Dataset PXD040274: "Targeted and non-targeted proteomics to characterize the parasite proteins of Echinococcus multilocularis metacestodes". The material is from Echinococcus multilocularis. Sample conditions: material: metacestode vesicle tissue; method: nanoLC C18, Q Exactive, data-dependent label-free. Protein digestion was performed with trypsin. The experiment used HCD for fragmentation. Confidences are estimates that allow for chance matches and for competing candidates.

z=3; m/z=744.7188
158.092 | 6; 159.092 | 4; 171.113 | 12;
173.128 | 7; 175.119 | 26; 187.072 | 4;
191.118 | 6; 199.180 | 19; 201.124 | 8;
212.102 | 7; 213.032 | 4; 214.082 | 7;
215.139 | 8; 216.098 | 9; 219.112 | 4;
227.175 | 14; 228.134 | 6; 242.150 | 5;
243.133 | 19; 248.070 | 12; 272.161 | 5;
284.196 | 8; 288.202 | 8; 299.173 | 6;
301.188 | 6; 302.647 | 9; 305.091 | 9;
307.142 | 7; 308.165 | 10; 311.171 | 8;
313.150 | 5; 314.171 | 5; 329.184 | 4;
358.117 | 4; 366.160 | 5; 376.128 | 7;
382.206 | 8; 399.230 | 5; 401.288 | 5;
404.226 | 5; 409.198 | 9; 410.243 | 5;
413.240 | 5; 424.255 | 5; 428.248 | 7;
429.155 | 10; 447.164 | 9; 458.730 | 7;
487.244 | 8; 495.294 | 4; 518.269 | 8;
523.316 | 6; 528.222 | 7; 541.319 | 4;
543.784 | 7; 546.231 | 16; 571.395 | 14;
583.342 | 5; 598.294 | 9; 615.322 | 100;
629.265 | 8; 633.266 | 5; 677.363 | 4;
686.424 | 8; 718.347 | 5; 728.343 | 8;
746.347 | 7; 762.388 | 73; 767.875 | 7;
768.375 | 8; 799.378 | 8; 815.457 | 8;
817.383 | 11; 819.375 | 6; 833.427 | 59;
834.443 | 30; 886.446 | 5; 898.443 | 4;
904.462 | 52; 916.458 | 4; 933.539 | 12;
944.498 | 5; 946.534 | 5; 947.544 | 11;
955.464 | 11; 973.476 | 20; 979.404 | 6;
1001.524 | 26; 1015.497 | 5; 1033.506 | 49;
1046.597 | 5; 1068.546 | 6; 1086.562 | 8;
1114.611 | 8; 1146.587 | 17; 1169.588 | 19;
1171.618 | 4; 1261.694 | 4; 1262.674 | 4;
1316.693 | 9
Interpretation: SC(+57.02)GAAVSIAVGLLEAAFPNTGAR, firm
Elemental formula: C96H158N28O31S | Mass error: -1.0 ppm | Backbone bonds with an ion: 19 of 22
Matched peaks: y1-NH3 at 158.092, internal AV at 171.113, internal SI-CO at 173.128, y1 at 175.119, internal AF-CO at 191.118, internal LL-CO at 199.180, internal SI at 201.124, internal PN at 212.102, internal LE-CO at 215.139, internal NT at 216.098, internal AF at 219.112, internal LL at 227.175, internal AVG at 228.134, internal AAV at 242.150, internal LE at 243.133, b2 at 248.070, internal SIA at 272.161, internal IAV at 284.196, internal GAAV at 299.173, b3 at 305.091, y6++ at 308.165, internal PNT at 313.150, internal LEA at 314.171, internal AAVS at 329.184, b4-H2O at 358.117, b4 at 376.128, y4 at 404.226, internal GLLE at 413.240, b5-H2O at 429.155, b5 at 447.164, y5 at 518.269, b6-H2O at 528.222, b6 at 546.231, y6-NH3 at 598.294, y6 at 615.322, b7 at 633.266, b8-H2O at 728.343, b8 at 746.347, y7 at 762.388, b9-H2O at 799.378, b9 at 817.383, y8 at 833.427, y9-H2O at 886.446, b10-H2O at 898.443, y9 at 904.462, b10 at 916.458, b11-H2O at 955.464, b11 at 973.476, y10-H2O at 1015.497, y10 at 1033.506, b12-H2O at 1068.546, b12 at 1086.562, y11 at 1146.587, y13 at 1316.693